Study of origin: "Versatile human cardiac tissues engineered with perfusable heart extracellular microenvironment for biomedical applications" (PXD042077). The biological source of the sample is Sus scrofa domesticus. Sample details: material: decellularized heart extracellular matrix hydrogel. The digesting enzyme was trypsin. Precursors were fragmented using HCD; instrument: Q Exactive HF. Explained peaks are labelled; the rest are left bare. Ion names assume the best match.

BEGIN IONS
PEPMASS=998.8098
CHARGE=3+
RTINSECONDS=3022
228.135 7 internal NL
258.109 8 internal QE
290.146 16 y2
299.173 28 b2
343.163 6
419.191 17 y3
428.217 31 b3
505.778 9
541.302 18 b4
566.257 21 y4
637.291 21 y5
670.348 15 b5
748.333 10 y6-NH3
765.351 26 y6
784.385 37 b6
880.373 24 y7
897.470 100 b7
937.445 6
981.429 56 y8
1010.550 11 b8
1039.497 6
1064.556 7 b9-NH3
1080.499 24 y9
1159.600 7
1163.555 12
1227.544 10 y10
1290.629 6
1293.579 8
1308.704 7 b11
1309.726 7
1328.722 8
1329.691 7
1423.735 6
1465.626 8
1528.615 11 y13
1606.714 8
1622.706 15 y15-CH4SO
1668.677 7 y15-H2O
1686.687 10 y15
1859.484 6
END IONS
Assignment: (cam)-LQELENLIANLGTGDEM(ox)VTDQAFEDR (likely, 75%)